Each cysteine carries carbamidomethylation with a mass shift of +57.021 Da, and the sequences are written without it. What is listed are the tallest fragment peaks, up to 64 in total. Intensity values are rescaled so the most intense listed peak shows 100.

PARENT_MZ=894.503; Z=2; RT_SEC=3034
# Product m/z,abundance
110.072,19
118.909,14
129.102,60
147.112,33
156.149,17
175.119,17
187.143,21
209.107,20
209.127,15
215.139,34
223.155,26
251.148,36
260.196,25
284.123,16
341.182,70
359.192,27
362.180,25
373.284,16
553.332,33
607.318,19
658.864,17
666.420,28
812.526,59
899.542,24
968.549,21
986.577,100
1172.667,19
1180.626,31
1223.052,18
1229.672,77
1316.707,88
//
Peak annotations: 129.102: y1-H2O, 147.112: y1, 187.143: a2, 215.139: b2, 260.196: y2, 341.182: b4-H2O, 359.192: b4, 373.284: y3, 553.332: internal PKDVI, 658.864: y12(2+), 666.420: internal PKDVIL, 812.526: y7, 899.542: y8, 986.577: y9, 1172.667: y10, 1229.672: y11, 1316.707: y12
Top candidate: LTGSLSGWSSPKDVILK
Est. probability: 99%
Modifications: none
Formula: C81H134N20O25
Monoisotopic mass: 1786.9829 Da
Protein match: Aconitate hydratase, mitochondrial (ACO2, Q99798)
Residues: 234-250
Taxon: Homo sapiens
Neutral mass: 1786.991 Da
Stretches of unproven order: L1-T2, G3-S4, P11-V14

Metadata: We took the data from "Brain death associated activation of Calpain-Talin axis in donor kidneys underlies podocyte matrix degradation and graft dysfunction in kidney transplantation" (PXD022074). The sample was sourced from Homo sapiens. Recorded for this sample: run type: fraction series; material: kidney cortex biopsy, pooled; fraction: gel slice 08. Proteolysis: trypsin. Mass spectrometer: Q Exactive HF.